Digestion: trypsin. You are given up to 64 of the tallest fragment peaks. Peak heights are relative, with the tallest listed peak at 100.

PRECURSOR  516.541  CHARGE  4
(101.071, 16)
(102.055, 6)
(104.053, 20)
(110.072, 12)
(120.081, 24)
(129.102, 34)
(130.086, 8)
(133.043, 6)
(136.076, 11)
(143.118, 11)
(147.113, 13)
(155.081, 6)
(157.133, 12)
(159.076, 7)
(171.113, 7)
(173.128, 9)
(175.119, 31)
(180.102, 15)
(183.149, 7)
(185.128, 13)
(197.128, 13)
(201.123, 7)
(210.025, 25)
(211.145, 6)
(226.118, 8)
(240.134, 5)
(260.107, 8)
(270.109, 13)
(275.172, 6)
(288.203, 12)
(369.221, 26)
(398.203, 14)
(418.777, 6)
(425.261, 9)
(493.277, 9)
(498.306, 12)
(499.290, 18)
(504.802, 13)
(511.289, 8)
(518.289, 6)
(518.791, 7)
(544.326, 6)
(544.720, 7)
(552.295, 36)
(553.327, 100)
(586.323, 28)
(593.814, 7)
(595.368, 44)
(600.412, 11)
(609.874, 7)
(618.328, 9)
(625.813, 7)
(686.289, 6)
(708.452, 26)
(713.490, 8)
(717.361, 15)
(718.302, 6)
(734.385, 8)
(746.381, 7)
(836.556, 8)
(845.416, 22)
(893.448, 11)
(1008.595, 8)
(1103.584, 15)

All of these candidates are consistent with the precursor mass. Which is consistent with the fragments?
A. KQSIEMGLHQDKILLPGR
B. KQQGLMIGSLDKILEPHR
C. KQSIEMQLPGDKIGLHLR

Option C, KQSIEMQLPGDKIGLHLR.

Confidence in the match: 0.99
Ions assigned:
553.327: y10(2+)
595.368: y5
175.119: y1
586.323: b5
369.221: y10(3+)
708.452: y6
120.081: b2-H2O(2+)
845.416: b7
104.053: Imm-M
101.071: Imm-Q
717.361: b6
398.203: int. PGDK
270.109: int. PGD
504.802: y9(2+)
288.203: y2
110.072: Imm-H
143.118: int. IG-CO
425.261: y3
493.277: y13(3+)
173.128: int. SI-CO
1008.595: y9
260.107: int. MQ
511.289: int. PGDKI
183.149: int. LP-CO
171.113: int. IG
201.123: int. SI
609.874: y11(2+)
544.326: y10-H2O(2+)
418.777: y7(2+)
211.145: int. LP
102.055: Imm-E
155.081: int. PG
240.134: b2-NH3